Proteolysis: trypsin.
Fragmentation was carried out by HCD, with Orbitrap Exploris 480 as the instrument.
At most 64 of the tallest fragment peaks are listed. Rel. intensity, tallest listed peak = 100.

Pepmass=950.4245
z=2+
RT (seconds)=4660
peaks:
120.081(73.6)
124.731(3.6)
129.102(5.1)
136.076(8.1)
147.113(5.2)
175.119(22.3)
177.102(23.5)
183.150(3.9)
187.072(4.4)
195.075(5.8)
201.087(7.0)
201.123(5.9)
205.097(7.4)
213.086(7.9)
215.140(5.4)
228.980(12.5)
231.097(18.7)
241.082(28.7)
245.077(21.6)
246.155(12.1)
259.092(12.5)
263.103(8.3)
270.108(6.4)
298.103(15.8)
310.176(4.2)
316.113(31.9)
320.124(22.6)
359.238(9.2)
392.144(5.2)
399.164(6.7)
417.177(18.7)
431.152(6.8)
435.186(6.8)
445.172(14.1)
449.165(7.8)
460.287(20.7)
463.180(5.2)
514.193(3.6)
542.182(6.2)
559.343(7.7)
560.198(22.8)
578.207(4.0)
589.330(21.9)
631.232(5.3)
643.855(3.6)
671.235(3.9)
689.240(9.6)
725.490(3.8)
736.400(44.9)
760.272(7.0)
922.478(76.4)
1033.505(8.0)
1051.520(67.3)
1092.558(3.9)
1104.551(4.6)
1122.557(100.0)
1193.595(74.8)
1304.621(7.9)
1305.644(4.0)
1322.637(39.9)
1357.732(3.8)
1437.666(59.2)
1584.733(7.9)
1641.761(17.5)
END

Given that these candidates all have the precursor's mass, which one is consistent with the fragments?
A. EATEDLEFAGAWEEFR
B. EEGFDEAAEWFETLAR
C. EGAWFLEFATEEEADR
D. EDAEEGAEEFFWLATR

Best fit: B
b and y ions matched: 2 for A, 18 for B, 2 for C and 6 for D.

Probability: 0.99
Marked peaks:
1122.557 y9
922.478 y7
1193.595 y10
120.081 immonium F
1051.520 y8
1437.666 y12
736.400 y6
1322.637 y11
316.113 b3
241.082 b2-H2O
177.102 GF-CO internal
560.198 b5-H2O
320.124 GFD internal
175.119 y1
589.330 y5
245.077 DE internal
460.287 y4
231.097 a2
1641.761 y14
298.103 b3-H2O
445.172 b4-H2O
259.092 b2
246.155 y2
689.240 b6-H2O
359.238 y3
263.103 FD internal
1033.505 y8-H2O
1304.621 y11-H2O
1584.733 y13
449.165 EGFD internal
205.097 GF internal
760.272 b7-H2O
201.087 EA internal
435.186 a4
215.140 TL internal
392.144 FDE internal
463.180 b4
1104.551 y9-H2O
187.072 EG internal
578.207 b5